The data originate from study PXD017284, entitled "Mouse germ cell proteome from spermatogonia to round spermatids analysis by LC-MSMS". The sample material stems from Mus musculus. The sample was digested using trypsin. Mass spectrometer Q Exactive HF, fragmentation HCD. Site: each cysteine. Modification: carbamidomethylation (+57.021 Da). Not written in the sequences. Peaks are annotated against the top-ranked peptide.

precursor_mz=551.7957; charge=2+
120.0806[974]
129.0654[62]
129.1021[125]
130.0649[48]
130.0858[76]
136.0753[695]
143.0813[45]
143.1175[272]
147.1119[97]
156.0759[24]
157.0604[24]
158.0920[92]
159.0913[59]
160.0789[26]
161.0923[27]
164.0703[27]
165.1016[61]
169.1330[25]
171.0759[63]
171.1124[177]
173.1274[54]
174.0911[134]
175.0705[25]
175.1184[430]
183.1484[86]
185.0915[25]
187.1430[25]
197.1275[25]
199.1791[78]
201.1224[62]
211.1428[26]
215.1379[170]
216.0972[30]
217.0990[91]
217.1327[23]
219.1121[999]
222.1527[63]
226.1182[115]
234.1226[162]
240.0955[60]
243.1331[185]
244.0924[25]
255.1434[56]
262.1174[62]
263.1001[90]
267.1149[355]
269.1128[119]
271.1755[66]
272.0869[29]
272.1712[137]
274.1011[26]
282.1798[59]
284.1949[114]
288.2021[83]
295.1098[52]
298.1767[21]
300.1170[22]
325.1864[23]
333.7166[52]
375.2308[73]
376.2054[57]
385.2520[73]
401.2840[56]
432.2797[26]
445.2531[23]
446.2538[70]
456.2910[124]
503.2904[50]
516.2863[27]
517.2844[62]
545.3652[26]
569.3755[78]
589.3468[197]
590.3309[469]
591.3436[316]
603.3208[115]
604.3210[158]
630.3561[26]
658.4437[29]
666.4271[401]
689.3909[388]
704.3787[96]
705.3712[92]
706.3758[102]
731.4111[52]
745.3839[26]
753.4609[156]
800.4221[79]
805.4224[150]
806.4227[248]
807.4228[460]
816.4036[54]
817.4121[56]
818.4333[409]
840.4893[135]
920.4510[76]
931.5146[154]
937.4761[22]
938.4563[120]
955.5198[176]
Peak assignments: {"175.1184": "y1+", "272.1712": "y2+", "385.2520": "y3+", "456.2910": "y4+", "569.3755": "y5+", "666.4271": "y6+", "333.7166": "y6++", "753.4609": "y7+", "840.4893": "y8+", "955.5198": "y9+", "263.1001": "b2+", "158.0920": "y1-NH3+", "255.1434": "y2-NH3+", "282.1798": "PLA internal", "298.1767": "SPL internal", "120.0806": "imm. F"}
Candidate: FN(deam)SSPLALPR [99%]
Chemical formula: C50H79N13O15
Calculated mass: 1101.5819 Da
Precursor error: -4.5 ppm
Bond coverage: 9 of 9
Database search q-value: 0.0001
From protein: BEN domain containing 2 (Bend2, A0A140LIQ5)
Position in protein: 94-103
Organism: Mus musculus
Residues the ladder does not order: none